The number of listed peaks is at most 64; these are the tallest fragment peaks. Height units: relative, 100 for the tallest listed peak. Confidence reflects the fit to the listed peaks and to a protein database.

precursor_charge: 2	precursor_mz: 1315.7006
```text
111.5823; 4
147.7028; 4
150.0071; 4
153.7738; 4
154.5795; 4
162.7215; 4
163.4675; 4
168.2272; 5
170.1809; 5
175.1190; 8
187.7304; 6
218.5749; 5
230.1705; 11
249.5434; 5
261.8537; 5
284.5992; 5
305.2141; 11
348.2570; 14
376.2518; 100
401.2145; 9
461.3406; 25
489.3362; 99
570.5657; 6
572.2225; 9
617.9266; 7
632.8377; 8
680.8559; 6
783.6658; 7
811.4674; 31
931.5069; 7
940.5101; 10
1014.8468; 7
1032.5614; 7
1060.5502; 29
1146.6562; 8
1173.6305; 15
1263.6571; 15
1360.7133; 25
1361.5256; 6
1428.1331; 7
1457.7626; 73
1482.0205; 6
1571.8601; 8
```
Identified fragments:
- y1 +R, 175.1190
- y3 +PE, 401.2145
- y7, 811.4674
- y8 +E, 940.5101
- y11 +PPE, 1263.6571
- y12 +P, 1360.7133
- y12^2, 680.8559
- y13 +P, 1457.7626
- b1 +(+304.21)-A, 376.2518
- b2 +I, 489.3362
- b6, 931.5069
- b7 +E, 1060.5502
- b8 +L, 1173.6305
- a1, 348.2570
- a2, 461.3406
- int PSEEE, 572.2225
- tag ion, 305.2141
Call: (+304.21)-AIPSEEELPPPPEEPVTLPER
Est. probability: 0.99
Lower-ranked matches: none found
Monoisotopic mass: 2629.3812 Da
Precursor error: +2.1 ppm
Matched intensity: 76%
Bond coverage: 11 of 20
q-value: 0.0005
Protein: Filamin-binding LIM protein 1 (Fblim1, Q71FD7)
Position in protein: 158-178
Protein's organism: Mus musculus
Specificity: one end was not made by the enzyme

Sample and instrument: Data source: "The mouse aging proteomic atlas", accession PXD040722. This one is from Mus musculus. Experimental condition: strain: C57BL/6J; genotype: wild type; mixed in run: ages 6, 15, 24 and 30 months. Enzymatic digestion was performed using trypsin. For these measurements the instrument was Orbitrap Fusion Lumos.